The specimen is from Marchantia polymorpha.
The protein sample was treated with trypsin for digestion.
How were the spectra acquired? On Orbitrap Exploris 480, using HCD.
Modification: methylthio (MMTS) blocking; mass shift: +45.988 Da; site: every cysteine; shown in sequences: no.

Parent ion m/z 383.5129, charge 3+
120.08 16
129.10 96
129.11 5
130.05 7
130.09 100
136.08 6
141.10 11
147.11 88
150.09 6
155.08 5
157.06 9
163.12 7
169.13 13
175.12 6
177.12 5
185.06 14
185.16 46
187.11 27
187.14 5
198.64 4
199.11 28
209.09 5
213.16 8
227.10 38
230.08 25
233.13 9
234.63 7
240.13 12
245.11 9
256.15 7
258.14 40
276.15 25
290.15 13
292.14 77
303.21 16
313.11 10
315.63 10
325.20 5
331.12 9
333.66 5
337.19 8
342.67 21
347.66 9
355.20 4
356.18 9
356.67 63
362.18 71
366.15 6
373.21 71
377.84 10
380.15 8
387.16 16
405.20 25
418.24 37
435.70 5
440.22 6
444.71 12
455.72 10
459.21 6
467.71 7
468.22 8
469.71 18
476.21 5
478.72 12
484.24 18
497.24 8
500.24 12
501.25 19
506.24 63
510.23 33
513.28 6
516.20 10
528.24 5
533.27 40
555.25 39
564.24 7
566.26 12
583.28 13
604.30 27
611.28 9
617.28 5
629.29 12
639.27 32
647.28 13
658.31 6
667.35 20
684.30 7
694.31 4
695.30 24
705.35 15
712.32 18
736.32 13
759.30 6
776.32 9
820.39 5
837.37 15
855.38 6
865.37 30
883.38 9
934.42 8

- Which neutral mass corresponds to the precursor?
  That works out to 1147.517 Da: (m/z − 1.00728) × 3.

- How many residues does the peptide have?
  Peptide length = 9 residues.

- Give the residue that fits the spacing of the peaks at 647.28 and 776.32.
  They sit 129.04 apart, and that matches glutamate (E) (residue mass 129.04).

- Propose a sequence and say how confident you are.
  M(+15.99)LRDDEPEK (near certain)

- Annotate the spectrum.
  129.10,y1-H2O
130.09,y1-NH3
147.11,y1
187.11,y3^2+
233.13,a2
258.14,y2-H2O
276.15,y2
315.63,b5-NH3^2+
355.20,y3-H2O
356.18,y3-NH3
362.18,parent-CH4SO^3+
373.21,y3
377.84,parent-NH3^3+
380.15,b6-NH3^2+
387.16,internal RDD
435.70,y7-H2O^2+
444.71,y7^2+
484.24,y4-H2O
500.24,internal LRDD
501.25,y8^2+
516.20,internal RDDE
583.28,b5-CH4SO
617.28,y5
647.28,b5
712.32,b6-CH4SO
759.30,b6-NH3
776.32,b6

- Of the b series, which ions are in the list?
  b5 and b6.